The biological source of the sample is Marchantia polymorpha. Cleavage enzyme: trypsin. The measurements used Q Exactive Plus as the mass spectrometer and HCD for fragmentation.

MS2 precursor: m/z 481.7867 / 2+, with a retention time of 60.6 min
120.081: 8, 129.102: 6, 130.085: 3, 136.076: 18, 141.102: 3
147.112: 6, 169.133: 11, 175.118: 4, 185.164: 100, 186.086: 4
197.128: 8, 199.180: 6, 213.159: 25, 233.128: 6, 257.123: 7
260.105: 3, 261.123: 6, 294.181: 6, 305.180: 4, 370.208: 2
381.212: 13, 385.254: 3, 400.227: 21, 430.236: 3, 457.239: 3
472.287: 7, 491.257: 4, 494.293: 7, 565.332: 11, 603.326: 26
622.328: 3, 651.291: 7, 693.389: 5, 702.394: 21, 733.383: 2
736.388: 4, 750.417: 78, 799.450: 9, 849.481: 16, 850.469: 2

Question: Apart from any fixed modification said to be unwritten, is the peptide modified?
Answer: No reportable modification.

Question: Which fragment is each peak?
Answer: {"a(2)": 185.16, "y(7)": 750.42, "b(2)": 213.16, "y(8)": 849.48, "y(3)": 381.21, "y(5)": 565.33, "immonium F": 120.08, "GQA internal": 257.12, "y(4)": 494.29, "y(1)": 147.11, "y(1)-H2O": 129.10, "y(2)": 294.18, "y(6)": 693.39, "GQ internal": 186.09, "y(1)-NH3": 130.09, "GQAL internal": 370.21, "y(7)-NH3": 733.38}

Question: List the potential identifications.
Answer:
1) LVGQALSFK - 99%

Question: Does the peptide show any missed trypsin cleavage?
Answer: There are none.